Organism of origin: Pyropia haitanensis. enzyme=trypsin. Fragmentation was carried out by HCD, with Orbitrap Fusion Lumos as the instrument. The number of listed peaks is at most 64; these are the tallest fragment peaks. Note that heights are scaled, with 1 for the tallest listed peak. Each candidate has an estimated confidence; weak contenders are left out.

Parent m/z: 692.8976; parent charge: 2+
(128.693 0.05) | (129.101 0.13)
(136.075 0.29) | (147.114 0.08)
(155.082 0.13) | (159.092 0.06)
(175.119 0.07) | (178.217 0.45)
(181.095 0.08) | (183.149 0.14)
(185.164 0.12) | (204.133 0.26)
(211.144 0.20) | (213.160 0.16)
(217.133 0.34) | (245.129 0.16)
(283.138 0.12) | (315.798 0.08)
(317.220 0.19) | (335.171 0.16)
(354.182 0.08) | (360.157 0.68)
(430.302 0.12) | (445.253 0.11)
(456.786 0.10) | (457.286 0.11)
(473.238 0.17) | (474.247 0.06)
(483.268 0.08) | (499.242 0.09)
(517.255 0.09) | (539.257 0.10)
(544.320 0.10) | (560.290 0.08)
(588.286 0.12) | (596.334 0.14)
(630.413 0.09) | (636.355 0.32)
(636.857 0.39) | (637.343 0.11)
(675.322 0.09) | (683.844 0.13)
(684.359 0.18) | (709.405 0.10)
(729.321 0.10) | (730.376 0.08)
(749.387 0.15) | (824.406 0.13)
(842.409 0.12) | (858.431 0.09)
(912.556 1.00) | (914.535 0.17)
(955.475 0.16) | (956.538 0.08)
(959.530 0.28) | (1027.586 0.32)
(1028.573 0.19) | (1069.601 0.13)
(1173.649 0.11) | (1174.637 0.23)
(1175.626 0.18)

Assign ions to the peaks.
* 129.101 = y1-H2O
* 147.114 = y1
* 183.149 = a2
* 204.133 = y2
* 211.144 = b2
* 283.138 = internal-PGQ
* 317.220 = y3
* 360.157 = internal-PFD
* 430.302 = y4
* 456.786 = y9^2+
* 457.286 = y9^2+ isotope
* 473.238 = b4
* 630.413 = y6
* 636.355 = y12^2+
* 636.857 = y12^2+ isotope
* 824.406 = b8-H2O
* 842.409 = b8
* 912.556 = y9
* 955.475 = b9
* 1027.586 = y10
* 1174.637 = y11

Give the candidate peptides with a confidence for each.
IPFDPGQSIILGK (secure, 99%)

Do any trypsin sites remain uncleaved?
There are none.

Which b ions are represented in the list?
b2, b4, b8 and b9.